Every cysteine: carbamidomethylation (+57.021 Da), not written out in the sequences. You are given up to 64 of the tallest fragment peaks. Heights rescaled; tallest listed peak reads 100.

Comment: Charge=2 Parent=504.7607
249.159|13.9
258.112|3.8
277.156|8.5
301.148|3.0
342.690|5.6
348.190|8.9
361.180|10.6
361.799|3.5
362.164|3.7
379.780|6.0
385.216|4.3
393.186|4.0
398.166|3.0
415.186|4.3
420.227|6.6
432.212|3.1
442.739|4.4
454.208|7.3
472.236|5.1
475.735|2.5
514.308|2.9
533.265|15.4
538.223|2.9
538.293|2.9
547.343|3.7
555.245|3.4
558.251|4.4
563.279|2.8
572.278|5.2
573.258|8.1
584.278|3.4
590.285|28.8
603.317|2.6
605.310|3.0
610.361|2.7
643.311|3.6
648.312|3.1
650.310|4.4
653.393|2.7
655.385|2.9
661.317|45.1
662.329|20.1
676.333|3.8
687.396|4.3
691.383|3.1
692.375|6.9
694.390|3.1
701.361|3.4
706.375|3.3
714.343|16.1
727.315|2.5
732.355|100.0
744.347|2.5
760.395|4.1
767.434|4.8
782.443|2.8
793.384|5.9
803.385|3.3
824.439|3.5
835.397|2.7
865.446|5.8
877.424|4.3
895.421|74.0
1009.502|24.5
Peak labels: 249.159: a(2), 277.156: b(2), 301.148: int(AAGT), 348.190: b(3), 361.180: y(3), 415.186: y(4)-NH3, 432.212: y(4), 533.265: y(5), 572.278: y(6)-H2O, 573.258: y(6)-NH3, 590.285: y(6), 643.311: y(7)-H2O, 661.317: y(7), 714.343: y(8)-H2O, 732.355: y(8), 895.421: y(9)
Possible sequences:
- LYAAGTAGER (99%)
Formula: C43H69N13O15
Monoisotopic mass: 1007.5036 Da
Precursor error: +3.2 ppm
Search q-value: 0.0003
Observed mass: 1007.507 Da
Order not shown by the fragments: G8-R10

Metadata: The peptides result from digestion with trypsin. Tandem mass spectra were obtained on timsTOF Pro.